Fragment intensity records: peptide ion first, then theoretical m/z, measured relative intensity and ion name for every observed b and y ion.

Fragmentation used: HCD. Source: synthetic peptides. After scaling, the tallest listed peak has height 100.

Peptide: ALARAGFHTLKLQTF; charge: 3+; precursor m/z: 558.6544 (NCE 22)
(412.730 100%) = b8++
(166.086 90%) = y1
(704.415 84%) = b13++
(267.134 65%) = y2
(463.254 57%) = b9++
(754.938 56%) = b14++
(850.503 39%) = y7
(494.285 29%) = y8++
(745.417 24%) = y13++
(687.394 23%) = b7
(749.456 21%) = y6
(583.843 17%) = b11++
(519.796 14%) = b10++
(636.372 14%) = y5
(640.385 13%) = b12++
(185.128 7%) = b2
(242.156 6%) = b5++

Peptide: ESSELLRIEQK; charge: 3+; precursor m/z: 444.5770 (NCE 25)
(450.287 100%) = y7++
(558.325 81%) = y9++
(393.745 60%) = y6++
(514.809 44%) = y8++
(337.203 22%) = y5++
(601.841 16%) = y10++
(217.082 13%) = b2
(275.171 8%) = y2
(147.113 5%) = y1
(517.298 4%) = y4
(786.483 1%) = y6
(404.214 1%) = y3

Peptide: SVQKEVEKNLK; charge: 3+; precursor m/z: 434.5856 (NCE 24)
(558.325 100%) = y9++
(187.108 20%) = b2
(494.295 16%) = y8++
(607.859 8%) = y10++
(631.377 8%) = y5
(365.727 7%) = y6++
(572.304 6%) = b5
(502.335 5%) = y4
(147.113 4%) = y1
(859.488 4%) = y7
(578.322 4%) = b10++
(730.446 3%) = y6
(430.248 2%) = y7++
(374.240 2%) = y3
(671.372 2%) = b6
(315.166 2%) = b3
(521.780 2%) = b9++
(251.671 2%) = y4++
(316.192 1%) = y5++
(800.415 1%) = b7
(286.656 1%) = b5++
(260.197 1%) = y2
(336.190 1%) = b6++
(443.261 1%) = b4
(400.711 1%) = b7++

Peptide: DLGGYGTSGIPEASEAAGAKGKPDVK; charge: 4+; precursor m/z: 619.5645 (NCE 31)
(518.942 100%) = y16+++
(777.910 89%) = y16++
(246.181 38%) = y2
(664.862 23%) = y14++
(229.118 17%) = b2
(729.383 13%) = y15++
(458.261 12%) = y4
(808.347 9%) = b9
(147.113 7%) = y1
(629.344 7%) = y13++
(643.377 6%) = y6
(343.161 5%) = b4
(506.225 4%) = b5
(899.531 4%) = y9
(286.140 3%) = b3
(970.568 3%) = y10
(563.246 3%) = b6
(664.294 3%) = b7
(521.306 3%) = y11++
(906.479 3%) = y19++
(862.963 3%) = y18++
(921.431 3%) = b10
(1041.605 3%) = y11
(771.472 3%) = y7
(585.828 2%) = y12++
(985.513 2%) = y21++
(834.452 2%) = y17++
(485.788 1%) = y10++
(1257.680 1%) = y13
(450.269 1%) = y9++
(586.356 1%) = y5
(842.509 1%) = y8
(1328.717 1%) = y14
(957.002 1%) = y20++
(361.208 1%) = y3
(751.326 1%) = b8
(1170.648 1%) = y12
(556.637 1%) = y17+++
(386.240 1%) = y7++
(421.758 1%) = y8++
(1554.812 1%) = y16

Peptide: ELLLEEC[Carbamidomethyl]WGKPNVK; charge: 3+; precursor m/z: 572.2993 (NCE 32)
(680.340 100%) = y11++
(623.798 97%) = y10++
(457.277 67%) = y4
(243.134 58%) = b2
(642.393 48%) = y6
(736.882 44%) = y12++
(559.277 38%) = y9++
(494.755 32%) = y8++
(828.473 31%) = y7
(988.503 19%) = y8
(147.113 16%) = y1
(1117.546 15%) = y9
(356.218 12%) = b3
(585.372 9%) = y5
(1246.589 8%) = y10
(246.181 7%) = y2
(414.740 5%) = y7++
(360.224 3%) = y3
(793.424 1%) = y13++
(1359.673 1%) = y11
(469.302 1%) = b4
(293.190 1%) = y5++
(321.700 1%) = y6++

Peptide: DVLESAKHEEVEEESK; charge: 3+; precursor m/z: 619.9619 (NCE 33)
(822.392 100%) = y14++
(701.328 58%) = y12++
(765.850 57%) = y13++
(215.103 46%) = b2
(234.145 32%) = y2
(147.113 26%) = y1
(1115.485 20%) = y9
(558.246 18%) = y9++
(978.426 17%) = y8
(720.341 14%) = y6
(748.349 10%) = b13++
(849.384 10%) = y7
(621.273 10%) = y5
(505.251 8%) = b9++

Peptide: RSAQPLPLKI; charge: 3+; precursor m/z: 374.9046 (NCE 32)
(443.236 100%) = b4
(260.197 29%) = y2
(315.178 20%) = b3
(470.334 19%) = y4
(222.122 6%) = b4++
(373.281 4%) = y3
(244.140 3%) = b2
(235.670 1%) = y4++
(270.648 1%) = b5++
(583.418 1%) = y5
(132.102 1%) = y1
(653.373 1%) = b6
(540.289 1%) = b5
(680.471 1%) = y6

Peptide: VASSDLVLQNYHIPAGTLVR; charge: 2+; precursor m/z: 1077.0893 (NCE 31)
(713.430 100%) = y7
(963.573 19%) = y9
(1481.822 19%) = y13
(1368.738 17%) = y12
(826.515 17%) = y8
(1440.748 17%) = b13
(573.288 16%) = b6
(1240.680 16%) = y11
(1327.664 13%) = b12
(1126.637 10%) = y10
(672.356 8%) = b7
(741.415 8%) = y13++
(460.204 8%) = b5
(175.119 8%) = y1
(847.491 5%) = y15++
(1027.542 4%) = b10
(1027.555 4%) = y19++
(785.440 4%) = b8
(1190.605 4%) = b11
(1580.891 4%) = y14
(790.949 4%) = y14++
(992.037 3%) = y18++
(769.404 3%) = b14++
(684.873 2%) = y12++
(171.113 2%) = b2
(545.341 2%) = y5
(913.499 2%) = b9
(387.271 2%) = y3
(616.378 2%) = y6
(274.187 1%) = y2
(905.005 1%) = y16++
(948.521 1%) = y17++
(258.145 1%) = b3
(488.319 1%) = y4
(940.499 1%) = b18++
(1693.975 1%) = y15
(620.844 1%) = y11++

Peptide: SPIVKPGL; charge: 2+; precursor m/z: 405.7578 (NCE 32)
(286.176 100%) = y3
(362.242 45%) = y7++
(513.340 41%) = y5
(626.424 29%) = y6
(414.271 29%) = y4
(185.092 26%) = b2
(132.102 8%) = y1
(313.715 7%) = y6++
(298.176 5%) = b3
(397.245 4%) = b4
(723.476 3%) = y7
(189.123 1%) = y2

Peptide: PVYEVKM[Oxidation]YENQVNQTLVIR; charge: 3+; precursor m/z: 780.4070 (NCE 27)
(843.505 100%) = y7
(197.128 40%) = b2
(942.573 34%) = y8
(1072.046 34%) = y17++
(601.403 27%) = y5
(699.324 22%) = b11++
(729.462 21%) = y6
(489.234 18%) = b4
(588.303 15%) = b5
(387.271 13%) = y3
(175.119 12%) = y1
(500.355 12%) = y4
(288.203 11%) = y2
(635.295 11%) = b10++
(360.192 9%) = b3
(1184.675 9%) = y10
(1070.632 9%) = y9
(876.459 8%) = y14++
(1121.580 7%) = y18++
(925.993 7%) = y15++
(1155.539 7%) = b9
(990.515 7%) = y16++
(578.273 7%) = b9++
(748.858 6%) = b12++
(1269.582 5%) = b10
(1026.496 5%) = b8
(1026.509 5%) = b17++
(1313.717 4%) = y11
(1397.641 4%) = b11
(869.909 4%) = b14++
(716.398 3%) = b6
(1476.781 3%) = y12
(1623.816 3%) = y13
(863.433 2%) = b7
(1496.709 2%) = b12
(422.256 1%) = y7++
(805.880 1%) = b13++
(920.433 1%) = b15++
(812.412 1%) = y13++
(513.752 1%) = b8++